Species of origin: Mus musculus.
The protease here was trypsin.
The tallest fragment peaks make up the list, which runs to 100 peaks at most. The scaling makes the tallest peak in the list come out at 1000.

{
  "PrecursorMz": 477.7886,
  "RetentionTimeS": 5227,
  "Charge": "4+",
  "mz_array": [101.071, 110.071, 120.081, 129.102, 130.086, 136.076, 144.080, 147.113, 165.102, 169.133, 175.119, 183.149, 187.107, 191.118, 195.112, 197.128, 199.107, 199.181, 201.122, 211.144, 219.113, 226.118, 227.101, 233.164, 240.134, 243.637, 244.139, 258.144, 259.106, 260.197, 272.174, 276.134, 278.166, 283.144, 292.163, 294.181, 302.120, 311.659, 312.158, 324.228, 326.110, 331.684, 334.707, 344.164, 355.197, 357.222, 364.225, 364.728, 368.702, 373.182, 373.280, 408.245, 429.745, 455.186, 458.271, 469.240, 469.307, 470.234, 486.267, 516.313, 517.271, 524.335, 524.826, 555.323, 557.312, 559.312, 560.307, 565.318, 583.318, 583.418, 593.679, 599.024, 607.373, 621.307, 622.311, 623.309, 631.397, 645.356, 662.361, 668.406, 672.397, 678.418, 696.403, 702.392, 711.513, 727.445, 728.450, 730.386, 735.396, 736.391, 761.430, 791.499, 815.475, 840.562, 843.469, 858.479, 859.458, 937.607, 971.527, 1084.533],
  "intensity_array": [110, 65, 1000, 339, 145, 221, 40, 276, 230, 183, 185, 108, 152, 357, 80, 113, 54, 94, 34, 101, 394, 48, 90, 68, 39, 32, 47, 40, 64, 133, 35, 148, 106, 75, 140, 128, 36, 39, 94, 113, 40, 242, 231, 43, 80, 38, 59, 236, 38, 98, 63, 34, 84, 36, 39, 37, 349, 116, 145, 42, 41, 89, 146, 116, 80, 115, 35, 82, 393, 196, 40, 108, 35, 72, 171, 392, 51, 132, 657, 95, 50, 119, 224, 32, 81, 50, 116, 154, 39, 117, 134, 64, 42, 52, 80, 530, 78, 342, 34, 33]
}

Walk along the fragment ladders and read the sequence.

The precursor ion (m/z 477.7886, charge 4+) has a neutral mass of 1907.125 Da.

From a start of water plus a proton (19.018), the y ions read from the C-terminal end:
y1 147.113: +128.095 = K
y2 260.197: +113.084 = L/I
y3 373.280: +113.083 = L/I
y5 583.418: +210.138 = a gap that could be L/I + P
y6 711.513: +128.095 = K
y7 840.562: +129.049 = E
y8 937.607: +97.045 = P
Spacing between the final y ion and MH+: 970.53 = a gap (residues unknown)

b ions, from the N-terminus, starting at a proton (1.007):
b2 201.122: +200.115 = a gap that could be L/I + S, or T + V
b3 357.222: +156.100 = R
b4 486.267: +129.045 = E
b5 583.318: +97.051 = P
b6 696.403: +113.085 = L/I
b7 843.469: +147.066 = F
b8 971.527: +128.058 = Q

What the steps support is [gap 200.115]REPLFQPEK[gap 210.138]LLK; they leave the rest open. Mass does not tell L from I, so L stands for either.

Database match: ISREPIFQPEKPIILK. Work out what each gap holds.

200.115 = IS (calculated 200.116)
210.138 = PI (calculated 210.137)
The whole peptide comes to 1907.124 Da, against 1907.125 measured.

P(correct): 0.99
What each peak is:
mz,ion
101.071,imm Q
120.081,imm F
129.102,y1-18
130.086,y1-17
147.113,y1
201.122,b2
243.637,b4^2
260.197,y2
292.163,b5^2
324.228,internal-PII
355.197,internal-PEK
357.222,b3
373.182,internal-SRE
373.280,y3
458.271,a4
469.240,b4-17
469.307,y8^2
470.234,internal-SREP
486.267,b4
524.335,y9-18^2
524.826,y9-17^2
555.323,a5
583.318,b5
583.418,y5
599.024,y15^3
668.406,a6
678.418,internal-PEKPII
696.403,b6
711.513,y6
815.475,a7
840.562,y7
843.469,b7
937.607,y8
971.527,b8